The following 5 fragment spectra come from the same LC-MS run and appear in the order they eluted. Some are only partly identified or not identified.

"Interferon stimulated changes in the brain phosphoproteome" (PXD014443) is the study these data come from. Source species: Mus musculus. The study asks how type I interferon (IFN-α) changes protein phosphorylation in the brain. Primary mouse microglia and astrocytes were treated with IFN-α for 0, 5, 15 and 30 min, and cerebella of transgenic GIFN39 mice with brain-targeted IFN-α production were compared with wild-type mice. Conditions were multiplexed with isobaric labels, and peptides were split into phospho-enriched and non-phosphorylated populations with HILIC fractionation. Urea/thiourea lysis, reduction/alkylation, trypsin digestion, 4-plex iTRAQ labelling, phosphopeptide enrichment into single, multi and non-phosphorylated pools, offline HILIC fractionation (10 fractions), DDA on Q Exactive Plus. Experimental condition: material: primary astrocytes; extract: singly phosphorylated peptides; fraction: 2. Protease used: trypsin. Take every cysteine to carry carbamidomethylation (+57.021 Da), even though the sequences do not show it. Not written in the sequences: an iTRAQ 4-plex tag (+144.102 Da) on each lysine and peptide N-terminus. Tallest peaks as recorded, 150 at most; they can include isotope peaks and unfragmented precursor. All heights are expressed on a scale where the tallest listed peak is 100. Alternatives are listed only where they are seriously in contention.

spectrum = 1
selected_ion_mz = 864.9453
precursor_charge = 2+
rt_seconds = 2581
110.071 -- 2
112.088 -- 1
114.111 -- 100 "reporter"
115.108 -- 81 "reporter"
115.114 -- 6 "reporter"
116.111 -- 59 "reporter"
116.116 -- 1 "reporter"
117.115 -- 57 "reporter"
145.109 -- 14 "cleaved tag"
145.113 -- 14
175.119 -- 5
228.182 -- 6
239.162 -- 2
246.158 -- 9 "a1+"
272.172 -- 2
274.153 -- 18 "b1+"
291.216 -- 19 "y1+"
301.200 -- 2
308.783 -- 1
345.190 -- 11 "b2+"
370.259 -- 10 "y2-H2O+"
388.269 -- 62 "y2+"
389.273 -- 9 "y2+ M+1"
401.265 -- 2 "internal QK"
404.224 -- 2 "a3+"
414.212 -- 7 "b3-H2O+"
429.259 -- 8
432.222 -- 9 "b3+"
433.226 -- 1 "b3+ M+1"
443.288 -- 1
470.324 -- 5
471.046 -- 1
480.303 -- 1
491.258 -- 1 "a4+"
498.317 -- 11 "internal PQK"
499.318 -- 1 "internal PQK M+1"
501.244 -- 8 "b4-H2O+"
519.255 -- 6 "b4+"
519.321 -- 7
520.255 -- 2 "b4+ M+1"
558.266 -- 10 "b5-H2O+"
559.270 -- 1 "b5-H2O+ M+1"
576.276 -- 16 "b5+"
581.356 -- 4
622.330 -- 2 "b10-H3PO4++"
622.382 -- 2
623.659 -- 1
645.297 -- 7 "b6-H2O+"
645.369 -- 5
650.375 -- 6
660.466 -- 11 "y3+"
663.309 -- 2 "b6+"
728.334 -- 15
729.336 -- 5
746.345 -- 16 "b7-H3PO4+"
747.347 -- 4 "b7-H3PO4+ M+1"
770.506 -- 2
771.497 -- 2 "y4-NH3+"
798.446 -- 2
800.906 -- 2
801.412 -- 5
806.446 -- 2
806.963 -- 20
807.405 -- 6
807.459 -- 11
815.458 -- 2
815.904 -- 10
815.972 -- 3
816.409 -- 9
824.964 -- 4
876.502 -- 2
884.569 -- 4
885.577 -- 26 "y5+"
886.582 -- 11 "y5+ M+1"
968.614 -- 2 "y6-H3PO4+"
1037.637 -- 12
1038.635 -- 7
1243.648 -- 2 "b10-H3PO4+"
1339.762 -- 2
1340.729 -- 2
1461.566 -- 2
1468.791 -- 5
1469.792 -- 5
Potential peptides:
1. EASSGST[Phospho]PQKPK (prob. 98%)
Calculated mass: 1727.8821 Da

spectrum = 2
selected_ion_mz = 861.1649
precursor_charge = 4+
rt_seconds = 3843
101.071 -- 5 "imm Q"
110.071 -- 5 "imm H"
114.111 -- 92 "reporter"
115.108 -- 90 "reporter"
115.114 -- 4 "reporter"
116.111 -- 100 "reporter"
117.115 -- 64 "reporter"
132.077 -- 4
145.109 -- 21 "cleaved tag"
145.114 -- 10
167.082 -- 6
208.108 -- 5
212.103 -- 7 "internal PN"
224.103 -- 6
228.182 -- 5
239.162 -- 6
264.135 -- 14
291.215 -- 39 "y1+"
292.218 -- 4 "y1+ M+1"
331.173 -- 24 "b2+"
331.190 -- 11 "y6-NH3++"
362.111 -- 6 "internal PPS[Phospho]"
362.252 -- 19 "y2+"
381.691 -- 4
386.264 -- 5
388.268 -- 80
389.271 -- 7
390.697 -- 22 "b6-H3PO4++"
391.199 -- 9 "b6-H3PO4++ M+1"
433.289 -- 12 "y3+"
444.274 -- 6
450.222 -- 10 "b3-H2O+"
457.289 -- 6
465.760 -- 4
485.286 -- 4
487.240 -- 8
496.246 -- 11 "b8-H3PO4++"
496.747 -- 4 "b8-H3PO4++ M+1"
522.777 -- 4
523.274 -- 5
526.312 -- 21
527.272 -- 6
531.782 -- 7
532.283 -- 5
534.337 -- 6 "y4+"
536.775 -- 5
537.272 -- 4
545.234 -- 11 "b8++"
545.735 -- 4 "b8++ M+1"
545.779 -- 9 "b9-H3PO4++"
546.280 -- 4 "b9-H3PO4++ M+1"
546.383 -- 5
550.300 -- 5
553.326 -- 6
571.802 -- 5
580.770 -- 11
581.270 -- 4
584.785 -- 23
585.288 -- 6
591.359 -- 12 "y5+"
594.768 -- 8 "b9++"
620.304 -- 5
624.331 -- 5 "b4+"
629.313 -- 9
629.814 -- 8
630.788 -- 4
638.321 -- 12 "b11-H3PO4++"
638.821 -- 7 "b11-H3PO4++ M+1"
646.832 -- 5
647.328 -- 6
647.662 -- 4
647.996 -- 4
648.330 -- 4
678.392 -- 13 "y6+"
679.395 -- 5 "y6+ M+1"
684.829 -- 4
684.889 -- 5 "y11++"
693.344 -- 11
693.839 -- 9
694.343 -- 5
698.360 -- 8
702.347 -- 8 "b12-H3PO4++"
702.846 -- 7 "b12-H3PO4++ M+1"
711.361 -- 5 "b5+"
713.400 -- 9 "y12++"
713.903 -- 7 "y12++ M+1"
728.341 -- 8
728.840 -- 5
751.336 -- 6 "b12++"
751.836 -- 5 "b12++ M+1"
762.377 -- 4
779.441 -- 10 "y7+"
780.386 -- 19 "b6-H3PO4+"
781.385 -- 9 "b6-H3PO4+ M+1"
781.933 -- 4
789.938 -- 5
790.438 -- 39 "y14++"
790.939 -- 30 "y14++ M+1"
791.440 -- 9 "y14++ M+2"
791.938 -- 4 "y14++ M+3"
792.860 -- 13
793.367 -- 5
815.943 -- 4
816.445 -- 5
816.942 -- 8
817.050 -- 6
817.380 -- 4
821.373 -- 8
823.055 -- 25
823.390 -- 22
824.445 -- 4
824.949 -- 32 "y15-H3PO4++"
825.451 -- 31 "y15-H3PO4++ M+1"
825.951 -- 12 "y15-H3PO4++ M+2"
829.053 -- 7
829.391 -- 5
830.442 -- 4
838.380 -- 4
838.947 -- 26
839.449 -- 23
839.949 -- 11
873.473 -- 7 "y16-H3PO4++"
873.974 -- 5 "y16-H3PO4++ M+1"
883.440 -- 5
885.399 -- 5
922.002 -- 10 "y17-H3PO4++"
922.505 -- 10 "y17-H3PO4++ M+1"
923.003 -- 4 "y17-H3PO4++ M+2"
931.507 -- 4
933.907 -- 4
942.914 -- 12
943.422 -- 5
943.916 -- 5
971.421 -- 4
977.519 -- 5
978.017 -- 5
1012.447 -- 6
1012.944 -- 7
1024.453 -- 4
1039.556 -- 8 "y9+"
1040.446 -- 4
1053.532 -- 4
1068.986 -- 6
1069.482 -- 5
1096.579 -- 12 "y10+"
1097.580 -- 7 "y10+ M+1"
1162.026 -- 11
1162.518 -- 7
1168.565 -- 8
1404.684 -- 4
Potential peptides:
1. ADHRSS[Phospho]PNVANQPPS[Phospho]PGGKGPYTSGTAAK (prob. 90%)
2. ADHRS[Phospho]SPNVANQPPS[Phospho]PGGKGPYTSGTAAK (prob. 5%)
The doubt is over which residue is modified.
Calculated mass: 3440.6241 Da

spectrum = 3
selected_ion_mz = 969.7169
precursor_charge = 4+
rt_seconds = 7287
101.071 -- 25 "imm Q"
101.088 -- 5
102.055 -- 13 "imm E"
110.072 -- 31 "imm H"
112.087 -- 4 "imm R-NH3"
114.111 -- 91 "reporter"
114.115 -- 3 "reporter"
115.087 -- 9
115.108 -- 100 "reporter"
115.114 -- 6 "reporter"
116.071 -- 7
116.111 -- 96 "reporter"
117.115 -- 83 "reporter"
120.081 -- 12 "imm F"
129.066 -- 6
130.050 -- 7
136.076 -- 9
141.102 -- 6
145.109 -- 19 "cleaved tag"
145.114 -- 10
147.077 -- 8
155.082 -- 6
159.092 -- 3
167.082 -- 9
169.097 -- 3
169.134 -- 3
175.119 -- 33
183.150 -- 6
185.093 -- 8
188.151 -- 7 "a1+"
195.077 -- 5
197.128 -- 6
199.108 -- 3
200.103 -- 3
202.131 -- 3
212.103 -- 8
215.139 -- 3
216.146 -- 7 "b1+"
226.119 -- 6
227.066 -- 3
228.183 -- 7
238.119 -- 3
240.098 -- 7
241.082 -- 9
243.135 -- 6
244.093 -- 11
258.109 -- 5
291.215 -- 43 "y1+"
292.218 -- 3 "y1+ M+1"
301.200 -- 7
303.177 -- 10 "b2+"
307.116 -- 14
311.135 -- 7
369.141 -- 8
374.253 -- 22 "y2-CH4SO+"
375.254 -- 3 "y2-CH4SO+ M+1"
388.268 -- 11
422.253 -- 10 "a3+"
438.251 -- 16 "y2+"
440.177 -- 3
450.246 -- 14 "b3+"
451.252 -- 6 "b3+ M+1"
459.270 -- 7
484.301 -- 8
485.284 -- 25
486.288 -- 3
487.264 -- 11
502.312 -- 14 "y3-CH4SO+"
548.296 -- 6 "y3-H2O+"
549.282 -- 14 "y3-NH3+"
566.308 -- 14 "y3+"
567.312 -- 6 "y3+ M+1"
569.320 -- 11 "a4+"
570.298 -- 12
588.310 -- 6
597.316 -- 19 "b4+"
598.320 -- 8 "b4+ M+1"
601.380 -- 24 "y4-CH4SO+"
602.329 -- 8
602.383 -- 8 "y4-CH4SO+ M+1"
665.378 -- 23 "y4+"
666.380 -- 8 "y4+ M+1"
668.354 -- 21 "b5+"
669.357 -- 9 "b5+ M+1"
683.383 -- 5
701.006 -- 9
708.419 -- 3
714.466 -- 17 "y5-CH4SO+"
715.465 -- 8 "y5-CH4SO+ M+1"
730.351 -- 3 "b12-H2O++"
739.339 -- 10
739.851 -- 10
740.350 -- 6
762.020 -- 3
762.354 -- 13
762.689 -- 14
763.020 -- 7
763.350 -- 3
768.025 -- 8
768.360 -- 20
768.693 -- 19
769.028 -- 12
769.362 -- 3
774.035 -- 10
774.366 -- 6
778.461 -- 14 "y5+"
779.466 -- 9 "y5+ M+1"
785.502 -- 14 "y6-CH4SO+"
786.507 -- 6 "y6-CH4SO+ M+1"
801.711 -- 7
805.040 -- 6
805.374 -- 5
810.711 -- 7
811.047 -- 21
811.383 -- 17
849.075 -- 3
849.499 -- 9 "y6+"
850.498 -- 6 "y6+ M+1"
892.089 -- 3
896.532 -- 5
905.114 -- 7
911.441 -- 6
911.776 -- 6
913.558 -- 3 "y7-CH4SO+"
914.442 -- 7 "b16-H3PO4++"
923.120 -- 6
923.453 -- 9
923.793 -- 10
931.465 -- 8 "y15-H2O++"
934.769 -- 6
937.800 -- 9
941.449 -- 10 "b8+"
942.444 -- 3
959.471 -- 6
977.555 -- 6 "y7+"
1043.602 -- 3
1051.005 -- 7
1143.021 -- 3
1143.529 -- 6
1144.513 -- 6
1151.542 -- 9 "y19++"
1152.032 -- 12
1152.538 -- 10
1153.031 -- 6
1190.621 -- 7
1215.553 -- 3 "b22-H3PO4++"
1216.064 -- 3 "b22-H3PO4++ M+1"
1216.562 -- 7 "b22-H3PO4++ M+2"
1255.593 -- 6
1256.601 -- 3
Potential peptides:
1. ASFFAASDENHRPLS[Phospho]AASNSDQLEEQALVQM[Oxidation]K (prob. 35%)
2. ASFFAAS[Phospho]DENHRPLSAASNSDQLEEQALVQM[Oxidation]K (prob. 30%)
3. ASFFAASDENHRPLSAASNS[Phospho]DQLEEQALVQM[Oxidation]K (prob. 10%)
4. ASFFAASDENHRPLSAAS[Phospho]NSDQLEEQALVQM[Oxidation]K (prob. 10%)
The doubt is over which residue is modified.

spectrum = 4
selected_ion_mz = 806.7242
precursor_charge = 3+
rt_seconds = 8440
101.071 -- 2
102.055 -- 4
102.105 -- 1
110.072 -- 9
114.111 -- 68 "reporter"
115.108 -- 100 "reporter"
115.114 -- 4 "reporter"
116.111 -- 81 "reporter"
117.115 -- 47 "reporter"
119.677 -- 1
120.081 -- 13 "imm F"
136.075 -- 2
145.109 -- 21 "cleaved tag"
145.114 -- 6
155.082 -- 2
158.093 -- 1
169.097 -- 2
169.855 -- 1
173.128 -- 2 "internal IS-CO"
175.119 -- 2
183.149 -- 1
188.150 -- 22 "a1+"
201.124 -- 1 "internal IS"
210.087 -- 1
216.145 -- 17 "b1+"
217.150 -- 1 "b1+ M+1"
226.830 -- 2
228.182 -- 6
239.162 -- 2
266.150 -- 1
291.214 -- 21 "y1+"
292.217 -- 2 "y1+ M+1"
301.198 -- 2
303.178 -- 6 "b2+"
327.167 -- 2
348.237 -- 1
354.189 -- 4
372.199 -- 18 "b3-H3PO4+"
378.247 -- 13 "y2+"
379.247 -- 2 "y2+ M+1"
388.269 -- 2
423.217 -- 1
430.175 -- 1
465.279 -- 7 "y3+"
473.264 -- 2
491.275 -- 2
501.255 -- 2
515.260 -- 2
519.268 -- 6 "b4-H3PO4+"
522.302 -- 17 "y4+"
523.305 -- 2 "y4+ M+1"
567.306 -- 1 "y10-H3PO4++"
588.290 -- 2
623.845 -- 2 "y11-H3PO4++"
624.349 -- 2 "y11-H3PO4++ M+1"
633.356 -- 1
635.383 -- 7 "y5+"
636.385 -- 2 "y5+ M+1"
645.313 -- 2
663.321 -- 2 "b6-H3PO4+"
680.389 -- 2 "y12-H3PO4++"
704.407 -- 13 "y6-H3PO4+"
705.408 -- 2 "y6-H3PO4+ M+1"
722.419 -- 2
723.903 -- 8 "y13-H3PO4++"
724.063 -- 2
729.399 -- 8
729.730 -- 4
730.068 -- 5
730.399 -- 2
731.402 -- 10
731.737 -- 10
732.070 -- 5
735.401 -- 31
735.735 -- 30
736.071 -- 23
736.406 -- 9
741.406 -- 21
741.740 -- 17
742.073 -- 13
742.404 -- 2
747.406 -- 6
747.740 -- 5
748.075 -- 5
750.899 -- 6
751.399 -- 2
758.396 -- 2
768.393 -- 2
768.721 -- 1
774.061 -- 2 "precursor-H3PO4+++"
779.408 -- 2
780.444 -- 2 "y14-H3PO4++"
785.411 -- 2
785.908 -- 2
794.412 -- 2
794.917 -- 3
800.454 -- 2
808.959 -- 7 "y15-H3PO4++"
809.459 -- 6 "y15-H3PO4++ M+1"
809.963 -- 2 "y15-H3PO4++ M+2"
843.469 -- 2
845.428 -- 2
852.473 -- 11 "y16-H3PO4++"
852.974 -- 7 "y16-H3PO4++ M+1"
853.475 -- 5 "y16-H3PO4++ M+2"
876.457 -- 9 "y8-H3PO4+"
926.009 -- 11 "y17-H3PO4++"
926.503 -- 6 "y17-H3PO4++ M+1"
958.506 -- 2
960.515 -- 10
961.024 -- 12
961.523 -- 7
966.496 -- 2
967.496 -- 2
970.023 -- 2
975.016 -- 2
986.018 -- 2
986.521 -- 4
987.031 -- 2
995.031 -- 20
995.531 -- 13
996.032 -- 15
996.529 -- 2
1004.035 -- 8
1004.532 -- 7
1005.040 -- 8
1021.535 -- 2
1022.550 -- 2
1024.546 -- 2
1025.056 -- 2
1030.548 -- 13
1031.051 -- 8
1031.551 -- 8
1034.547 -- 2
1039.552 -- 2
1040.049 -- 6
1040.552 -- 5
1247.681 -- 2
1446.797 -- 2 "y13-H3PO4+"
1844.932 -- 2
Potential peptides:
1. ASS[Phospho]FSGISILTRGDS[Phospho]IGSSK (prob. 85%)
2. ASS[Phospho]FSGISILT[Phospho]RGDSIGSSK (prob. 10%)
The doubt is over which residue is modified.
Calculated mass: 2417.1484 Da

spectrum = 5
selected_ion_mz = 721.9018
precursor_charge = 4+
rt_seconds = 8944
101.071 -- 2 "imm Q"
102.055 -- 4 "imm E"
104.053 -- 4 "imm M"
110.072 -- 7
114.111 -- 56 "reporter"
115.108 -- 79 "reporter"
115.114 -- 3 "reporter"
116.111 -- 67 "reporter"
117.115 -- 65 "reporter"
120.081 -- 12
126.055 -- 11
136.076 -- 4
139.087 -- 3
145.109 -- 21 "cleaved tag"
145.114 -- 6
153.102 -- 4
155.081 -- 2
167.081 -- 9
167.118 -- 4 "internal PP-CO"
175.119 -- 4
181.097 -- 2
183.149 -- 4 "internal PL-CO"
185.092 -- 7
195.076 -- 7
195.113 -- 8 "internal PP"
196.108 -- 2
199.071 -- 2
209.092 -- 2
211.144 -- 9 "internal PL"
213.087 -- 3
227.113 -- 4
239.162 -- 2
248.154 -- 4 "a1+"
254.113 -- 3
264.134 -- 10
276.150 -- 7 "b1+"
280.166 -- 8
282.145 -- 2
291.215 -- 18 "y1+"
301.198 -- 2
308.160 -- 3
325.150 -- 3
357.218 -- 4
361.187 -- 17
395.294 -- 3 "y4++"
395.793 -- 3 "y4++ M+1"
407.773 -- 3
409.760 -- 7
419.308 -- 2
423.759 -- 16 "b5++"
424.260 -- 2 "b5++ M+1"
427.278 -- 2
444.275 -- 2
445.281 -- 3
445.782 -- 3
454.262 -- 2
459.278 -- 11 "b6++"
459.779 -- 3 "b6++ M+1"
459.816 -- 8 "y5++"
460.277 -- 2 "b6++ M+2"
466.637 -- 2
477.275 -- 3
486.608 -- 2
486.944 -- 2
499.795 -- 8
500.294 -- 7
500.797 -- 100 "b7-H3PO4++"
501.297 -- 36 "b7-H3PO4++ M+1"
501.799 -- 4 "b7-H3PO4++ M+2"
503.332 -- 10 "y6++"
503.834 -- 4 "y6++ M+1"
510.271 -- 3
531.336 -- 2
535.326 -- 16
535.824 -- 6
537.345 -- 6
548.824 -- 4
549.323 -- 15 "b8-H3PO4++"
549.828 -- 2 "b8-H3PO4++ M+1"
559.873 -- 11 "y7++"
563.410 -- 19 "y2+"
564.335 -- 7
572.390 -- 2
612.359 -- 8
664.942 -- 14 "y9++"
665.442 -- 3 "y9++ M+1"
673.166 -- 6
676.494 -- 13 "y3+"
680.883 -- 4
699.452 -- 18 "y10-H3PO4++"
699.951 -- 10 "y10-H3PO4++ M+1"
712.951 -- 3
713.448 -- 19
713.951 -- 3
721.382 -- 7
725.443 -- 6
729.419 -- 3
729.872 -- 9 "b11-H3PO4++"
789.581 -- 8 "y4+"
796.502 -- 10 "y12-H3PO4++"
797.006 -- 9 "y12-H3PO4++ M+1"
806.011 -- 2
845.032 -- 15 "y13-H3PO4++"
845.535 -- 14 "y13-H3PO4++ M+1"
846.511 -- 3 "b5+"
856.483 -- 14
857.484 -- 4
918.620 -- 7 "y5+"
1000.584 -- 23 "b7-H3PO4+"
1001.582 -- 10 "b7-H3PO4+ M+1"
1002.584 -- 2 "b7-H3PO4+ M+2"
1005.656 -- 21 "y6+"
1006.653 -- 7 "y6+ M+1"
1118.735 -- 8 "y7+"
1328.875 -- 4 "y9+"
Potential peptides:
1. MLGQKAT[Phospho]PPPS[Phospho]PLLSELLKK (prob. 99%)
Calculated mass: 2883.5797 Da